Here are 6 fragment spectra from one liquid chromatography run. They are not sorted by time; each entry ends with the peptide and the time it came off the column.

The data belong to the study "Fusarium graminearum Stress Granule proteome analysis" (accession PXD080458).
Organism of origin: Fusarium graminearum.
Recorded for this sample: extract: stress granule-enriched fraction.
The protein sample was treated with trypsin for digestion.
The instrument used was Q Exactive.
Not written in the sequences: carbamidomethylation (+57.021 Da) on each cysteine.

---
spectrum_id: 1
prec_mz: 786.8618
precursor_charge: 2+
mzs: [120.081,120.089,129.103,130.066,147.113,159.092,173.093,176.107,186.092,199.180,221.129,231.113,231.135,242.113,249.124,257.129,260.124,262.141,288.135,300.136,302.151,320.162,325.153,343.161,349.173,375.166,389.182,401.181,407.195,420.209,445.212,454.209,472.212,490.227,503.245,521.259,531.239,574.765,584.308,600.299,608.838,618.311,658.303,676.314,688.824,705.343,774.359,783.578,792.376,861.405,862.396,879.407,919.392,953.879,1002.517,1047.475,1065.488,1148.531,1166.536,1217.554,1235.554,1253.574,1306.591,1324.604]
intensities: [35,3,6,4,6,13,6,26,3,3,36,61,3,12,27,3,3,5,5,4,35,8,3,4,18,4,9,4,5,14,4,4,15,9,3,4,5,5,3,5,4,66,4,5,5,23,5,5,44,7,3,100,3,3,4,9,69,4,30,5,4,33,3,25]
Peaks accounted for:
ion	m/z
F immonium	120.081
y1-18	129.103
y1	147.113
W immonium	159.092
int. TA	173.093
a2	221.129
b2-18	231.113
int. TAS-18	242.113
b2	249.124
int. TAS	260.124
y2	262.141
int. TW	288.135
b3-18	302.151
b3	320.162
y3	349.173
int. STW	375.166
b4-18	389.182
b4	407.195
y4	420.209
b5-18	490.227
y5-18	503.245
y5	521.259
y11-18^2	574.765
y6-18	600.299
y6	618.311
b6-18	676.314
y7	705.343
y8-18	774.359
y8	792.376
y9-18	861.405
y9	879.407
y10-18	1047.475
y10	1065.488
y11-18	1148.531
y11	1166.536
y12-18	1235.554
y12	1253.574
y13-18	1306.591
y13	1324.604
Hits:
- FTASTWSSSPTASDK (almost certain)
Eluted at 30.8 min

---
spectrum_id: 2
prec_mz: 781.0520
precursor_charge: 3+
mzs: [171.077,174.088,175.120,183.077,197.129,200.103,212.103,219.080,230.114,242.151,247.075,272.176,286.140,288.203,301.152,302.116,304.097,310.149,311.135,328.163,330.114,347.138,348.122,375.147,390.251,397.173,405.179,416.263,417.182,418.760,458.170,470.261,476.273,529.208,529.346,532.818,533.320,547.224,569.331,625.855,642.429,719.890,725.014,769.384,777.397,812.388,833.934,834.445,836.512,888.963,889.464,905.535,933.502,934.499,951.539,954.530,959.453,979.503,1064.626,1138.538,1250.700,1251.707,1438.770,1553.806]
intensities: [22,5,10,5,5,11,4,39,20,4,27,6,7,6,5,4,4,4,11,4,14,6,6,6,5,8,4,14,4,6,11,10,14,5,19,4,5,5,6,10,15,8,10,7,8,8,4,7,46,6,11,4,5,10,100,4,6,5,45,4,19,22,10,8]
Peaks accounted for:
ion	m/z
y1	175.120
int. QA	200.103
int. TQ-18	212.103
a2	219.080
int. TQ	230.114
int. QL	242.151
b2	247.075
int. LDG	286.140
y2	288.203
int. TQA	301.152
int. DGM	304.097
int. QAQ	328.163
b3-18	330.114
b3	348.122
int. GMW	375.147
y6^2	390.251
y3	416.263
int. LDGM	417.182
y7^2	418.760
b4-18	458.170
y8^2	476.273
b5-18	529.208
y4	529.346
y9^2	532.818
y9^2 iso1	533.320
b5	547.224
y10^2	625.855
y5	642.429
y12^2	719.890
y13^2	777.397
y14^2	833.934
y7	836.512
y15-18^2	888.963
y15-17^2	889.464
y16^2	933.502
y8-17	934.499
y8	951.539
y9	1064.626
y10	1250.700
y10 iso1	1251.707
y12	1438.770
y13	1553.806
Hits:
- DMTQAQLDGMWLN[+0.9840]GHIIQLR (almost certain)
Eluted at 59.8 min

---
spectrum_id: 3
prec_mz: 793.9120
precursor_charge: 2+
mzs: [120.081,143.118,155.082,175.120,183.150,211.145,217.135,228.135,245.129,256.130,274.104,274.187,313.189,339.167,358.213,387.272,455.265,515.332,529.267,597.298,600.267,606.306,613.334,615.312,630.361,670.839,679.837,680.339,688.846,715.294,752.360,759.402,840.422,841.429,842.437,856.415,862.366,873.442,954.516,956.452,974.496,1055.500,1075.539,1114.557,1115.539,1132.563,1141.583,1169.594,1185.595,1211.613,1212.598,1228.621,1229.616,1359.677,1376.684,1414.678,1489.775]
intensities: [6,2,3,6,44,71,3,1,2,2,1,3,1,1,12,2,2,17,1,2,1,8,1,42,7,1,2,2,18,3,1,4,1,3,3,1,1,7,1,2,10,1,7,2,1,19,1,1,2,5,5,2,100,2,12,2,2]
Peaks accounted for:
ion	m/z
F immonium	120.081
int. PG	155.082
y1	175.120
a2	183.150
b2	211.145
int. FP-28	217.135
int. FP	245.129
int. PGT	256.130
y2	274.187
b3	358.213
y3	387.272
b4	455.265
y4	515.332
y9-18^2	529.267
int. PGTTNE	600.267
y11-18^2	606.306
b6	613.334
y11^2	615.312
y5	630.361
y12-18^2	679.837
y12-17^2	680.339
y12^2	688.846
y6	759.402
y7-17	856.415
y7	873.442
y8	974.496
y9	1075.539
y10-18	1114.557
y10-17	1115.539
y10	1132.563
y11-18	1211.613
y11-17	1212.598
y11	1229.616
y12	1376.684
y13	1489.775
Hits:
- PLFPGTTNEDQIVR (almost certain)
Eluted at 43.4 min

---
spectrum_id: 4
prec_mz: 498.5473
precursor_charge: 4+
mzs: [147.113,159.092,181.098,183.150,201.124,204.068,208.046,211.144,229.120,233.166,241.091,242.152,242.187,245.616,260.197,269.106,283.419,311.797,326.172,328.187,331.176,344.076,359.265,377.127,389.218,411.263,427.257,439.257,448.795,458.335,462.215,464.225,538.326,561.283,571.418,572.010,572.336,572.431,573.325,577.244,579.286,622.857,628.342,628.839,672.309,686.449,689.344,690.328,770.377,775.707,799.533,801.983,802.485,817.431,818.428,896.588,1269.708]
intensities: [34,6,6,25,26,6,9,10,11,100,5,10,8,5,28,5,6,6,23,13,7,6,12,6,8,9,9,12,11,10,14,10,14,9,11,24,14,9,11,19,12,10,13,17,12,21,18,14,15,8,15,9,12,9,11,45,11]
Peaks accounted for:
ion	m/z
y1	147.113
a2	233.166
y2-18	242.187
y2	260.197
int. PID	326.172
int. DIV	328.187
y3	359.265
b3	389.218
int. DIVV	427.257
int. PIDI	439.257
y8^2	448.795
y4	458.335
int. PIDIV	538.326
y5	571.418
int. PSGHSL	579.286
y6	686.449
y7	799.533
y15^2	801.983
y15^2 iso1	802.485
y8	896.588
Hits:
- FIQPSGHSLKPIDIVVLK (almost certain)
Eluted at 47.8 min

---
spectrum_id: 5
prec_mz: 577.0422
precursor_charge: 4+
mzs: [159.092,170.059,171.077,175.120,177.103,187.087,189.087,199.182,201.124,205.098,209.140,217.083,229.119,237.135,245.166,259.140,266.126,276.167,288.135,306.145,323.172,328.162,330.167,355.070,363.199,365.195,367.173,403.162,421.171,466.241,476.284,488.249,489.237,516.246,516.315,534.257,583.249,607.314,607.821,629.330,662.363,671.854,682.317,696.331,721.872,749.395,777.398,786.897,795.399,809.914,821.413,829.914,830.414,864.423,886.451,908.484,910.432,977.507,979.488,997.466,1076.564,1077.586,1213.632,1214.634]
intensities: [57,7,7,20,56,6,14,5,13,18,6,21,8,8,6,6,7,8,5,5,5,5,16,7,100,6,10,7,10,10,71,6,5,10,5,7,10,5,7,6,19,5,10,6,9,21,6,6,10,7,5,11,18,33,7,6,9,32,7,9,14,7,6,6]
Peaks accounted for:
ion	m/z
W immonium	159.092
int. ST-18	171.077
y1	175.120
a2	177.103
b2-18	187.087
int. ST	189.087
int. LS	201.124
b2	205.098
int. HV-28	209.140
int. TD	217.083
int. DL	229.119
int. HV	237.135
y2-17	259.140
int. GAH	266.126
y2	276.167
b3-18	288.135
b3	306.145
y5-17^2	323.172
int. TDL	330.167
y3	363.199
int. GAHV	365.195
int. TGAH	367.173
b4-18	403.162
b4	421.171
y4	476.284
int. WLST	488.249
b5-18	516.246
b5	534.257
y10^2	607.314
b6-18	629.330
y5	662.363
y13^2	721.872
y6	749.395
y14-18^2	777.398
y15^2	829.914
y15^2 iso1	830.414
y7	864.423
y16^2	886.451
y8	977.507
y9	1076.564
y10	1213.632
y10 iso1	1214.634
Hits:
- GFTDLLSETGAHVLN[+0.9840]SWLSTR (almost certain)
Eluted at 63.5 min

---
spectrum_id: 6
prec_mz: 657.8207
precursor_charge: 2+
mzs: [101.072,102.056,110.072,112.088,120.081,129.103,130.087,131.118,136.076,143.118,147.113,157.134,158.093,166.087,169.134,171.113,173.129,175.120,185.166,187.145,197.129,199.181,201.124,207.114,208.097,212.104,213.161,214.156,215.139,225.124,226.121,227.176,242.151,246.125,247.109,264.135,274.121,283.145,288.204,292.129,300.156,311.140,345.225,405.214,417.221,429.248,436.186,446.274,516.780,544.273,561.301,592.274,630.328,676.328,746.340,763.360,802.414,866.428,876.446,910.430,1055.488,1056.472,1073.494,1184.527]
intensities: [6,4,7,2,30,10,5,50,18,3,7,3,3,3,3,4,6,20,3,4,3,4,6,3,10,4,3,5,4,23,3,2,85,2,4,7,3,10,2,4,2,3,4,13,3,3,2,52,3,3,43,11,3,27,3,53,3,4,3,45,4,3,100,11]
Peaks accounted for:
ion	m/z
Q immonium	101.072
R-17 immonium	112.088
F immonium	120.081
Y immonium	136.076
int. GL-28	143.118
y1-17	158.093
int. GL	171.113
y1	175.120
a2	214.156
b2-17	225.124
b2	242.151
int. QY-28	264.135
int. YF-28	283.145
y2	288.204
int. QY	292.129
int. YF	311.140
y3	345.225
b3	405.214
y4-17	429.248
y4	446.274
y5-17	544.273
y5	561.301
y10-18^2	592.274
y6	676.328
y7-17	746.340
y7	763.360
y8	910.430
y9-18	1055.488
y9-17	1056.472
y9	1073.494
y10-17	1184.527
Hits:
- IQYFSN[+0.9840]DTGLR (almost certain)
Eluted at 38.2 min